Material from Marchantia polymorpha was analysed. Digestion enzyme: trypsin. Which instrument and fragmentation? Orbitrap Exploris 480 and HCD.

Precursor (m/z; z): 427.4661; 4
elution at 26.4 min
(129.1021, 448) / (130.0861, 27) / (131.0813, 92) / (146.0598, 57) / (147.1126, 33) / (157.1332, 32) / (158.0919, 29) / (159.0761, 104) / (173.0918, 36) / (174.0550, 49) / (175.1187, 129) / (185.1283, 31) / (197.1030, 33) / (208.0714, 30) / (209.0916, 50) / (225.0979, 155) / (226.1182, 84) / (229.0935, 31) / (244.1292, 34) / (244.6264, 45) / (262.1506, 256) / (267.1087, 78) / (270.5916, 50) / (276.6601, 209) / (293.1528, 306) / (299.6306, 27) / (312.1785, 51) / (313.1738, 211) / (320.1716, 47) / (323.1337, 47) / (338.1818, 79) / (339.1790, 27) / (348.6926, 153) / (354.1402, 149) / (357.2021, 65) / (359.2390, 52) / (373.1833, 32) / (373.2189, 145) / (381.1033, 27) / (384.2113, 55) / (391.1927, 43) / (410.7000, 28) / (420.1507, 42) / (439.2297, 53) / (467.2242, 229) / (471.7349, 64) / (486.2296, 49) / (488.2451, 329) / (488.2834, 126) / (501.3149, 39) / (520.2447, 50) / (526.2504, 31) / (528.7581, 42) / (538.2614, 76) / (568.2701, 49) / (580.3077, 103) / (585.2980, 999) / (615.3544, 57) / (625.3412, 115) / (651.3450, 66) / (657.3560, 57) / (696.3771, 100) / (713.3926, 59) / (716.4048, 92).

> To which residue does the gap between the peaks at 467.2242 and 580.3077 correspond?
The residue mass of leucine or isoleucine (L/I) is 113.0841, which matches the gap of 113.0835.

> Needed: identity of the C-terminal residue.
That is arginine (R).

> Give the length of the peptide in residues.
The peptide is 15 residues long.

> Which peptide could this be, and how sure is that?
LSHELANNDKPPESR
Confidence: firm, 99%

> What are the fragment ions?
585.2980 (y5), 488.2451 (y4), 293.1528 (y5(2+)), 262.1506 (y2), 467.2242 (b4), 225.0979 (int. SH), 354.1402 (int. SHE), 175.1187 (y1), 580.3077 (b5), 338.1818 (b3), 267.1087 (int. HE), 651.3450 (b6), 357.2021 (y6(2+)), 471.7349 (y8(2+)), 713.3926 (y6), 439.2297 (a4), 520.2447 (y9-17(2+)), 568.2701 (y5-17), 320.1716 (b3-18), 244.6264 (y4(2+)), 391.1927 (y3), 528.7581 (y9(2+)), 244.1292 (int. DK), 197.1030 (int. SH-28), 157.1332 (int. LA-28), 373.1833 (y3-18), 185.1283 (int. LA), 229.0935 (int. NN), 158.0919 (y1-17)

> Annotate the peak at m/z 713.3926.
The peak at m/z 713.3926 comes from y6, that is, the last 6 residues (KPPESR), charge 1+.

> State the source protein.
Importin N-terminal domain-containing protein (AXG93_369s1380, A0A176VSM4), residues 42 to 56.

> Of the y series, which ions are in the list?
y1, y2, y3, y4, y5, y6, y8 and y9.